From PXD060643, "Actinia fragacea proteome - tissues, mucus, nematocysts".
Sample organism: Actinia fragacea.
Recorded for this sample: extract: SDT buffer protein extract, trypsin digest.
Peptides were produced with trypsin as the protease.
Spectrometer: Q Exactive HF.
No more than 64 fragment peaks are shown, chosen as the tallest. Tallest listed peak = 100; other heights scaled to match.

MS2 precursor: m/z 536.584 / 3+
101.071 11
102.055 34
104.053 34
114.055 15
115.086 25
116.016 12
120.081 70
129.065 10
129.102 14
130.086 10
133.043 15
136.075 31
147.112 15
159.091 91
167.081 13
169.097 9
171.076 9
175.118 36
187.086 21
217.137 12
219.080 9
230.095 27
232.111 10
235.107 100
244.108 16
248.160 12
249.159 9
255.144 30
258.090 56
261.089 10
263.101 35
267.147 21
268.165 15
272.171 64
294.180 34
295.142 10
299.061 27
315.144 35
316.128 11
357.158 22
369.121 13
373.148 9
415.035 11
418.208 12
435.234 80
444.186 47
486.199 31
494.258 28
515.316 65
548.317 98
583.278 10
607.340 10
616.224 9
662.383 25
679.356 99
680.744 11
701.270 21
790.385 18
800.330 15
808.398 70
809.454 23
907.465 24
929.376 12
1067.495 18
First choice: AGWEPC[Carbamidomethyl]VEMLYPR 0.99
Molecular formula: C72H106N18O20S2
Share of listed intensity explained: 60%
Bond coverage: 11 of 12
Peptide ends: one end was not made by the enzyme
Order not shown by the fragments: A1-G2
Fragment ions: 679.356 y5, 548.317 y4, 159.091 imm(W), 435.234 y3, 808.398 y6, 272.171 y2, 258.090 internal-PC[Carbamidomethyl], 444.186 b4, 175.118 y1, 315.144 b3, 102.055 imm(E), 104.053 imm(M), 136.075 imm(Y), 486.199 internal-EPC[Carbamidomethyl]V, 255.144 y2-NH3, 230.095 internal-PC[Carbamidomethyl]-CO, 907.465 y7, 357.158 internal-PC[Carbamidomethyl]V, 701.270 b6, 1067.495 y8, 790.385 y6-H2O, 244.108 internal-GW, 800.330 b7, 133.043 imm(C(cam)), 929.376 b8, 418.208 y3-NH3, 316.128 internal-WE, 101.071 a2, 129.065 b2, 261.089 internal-EM, 373.148 internal-GWE